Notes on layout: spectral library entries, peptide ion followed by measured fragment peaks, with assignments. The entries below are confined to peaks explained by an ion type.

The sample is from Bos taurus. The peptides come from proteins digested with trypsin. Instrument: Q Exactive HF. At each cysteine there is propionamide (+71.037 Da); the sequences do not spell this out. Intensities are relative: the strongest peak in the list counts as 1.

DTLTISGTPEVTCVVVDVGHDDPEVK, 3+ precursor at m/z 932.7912
215.139 : 0.154 <int(TL)>, 217.082 : 0.270 <b2>, 227.103 : 0.099 <int(PE)>, 246.181 : 0.165 <y2>, 312.154 : 0.312 <b3-H2O>, 326.171 : 0.252 <int(PEV)>, 330.167 : 0.141 <b3>, 413.202 : 1.000 <b4-H2O>, 427.217 : 0.085 <int(TPEV)>, 431.215 : 0.382 <b4>,
472.276 : 0.708 <y4>, 526.288 : 0.246 <b5-H2O>, 587.303 : 0.089 <y5>, 601.268 : 0.083 <int(PEVTC)>, 700.335 : 0.128 <int(PEVTCV)>, 839.386 : 0.116 <y7>, 896.409 : 0.297 <y8>, 995.472 : 0.217 <y9>, 1004.483 : 0.336 <y18++>, 1004.987 : 0.481 <y18++ isotope>,
1075.021 : 0.105 <y20-NH3++>, 1083.512 : 0.099 <y20++>, 1110.507 : 0.357 <y10>, 1118.526 : 0.150 <y21-NH3++>, 1127.046 : 0.222 <y21++>, 1209.581 : 0.268 <y11>, 1308.650 : 0.388 <y12>, 1407.707 : 0.154 <y13>, 1581.740 : 0.197 <y14>, 1682.784 : 0.170 <y15>
Probability: 0.99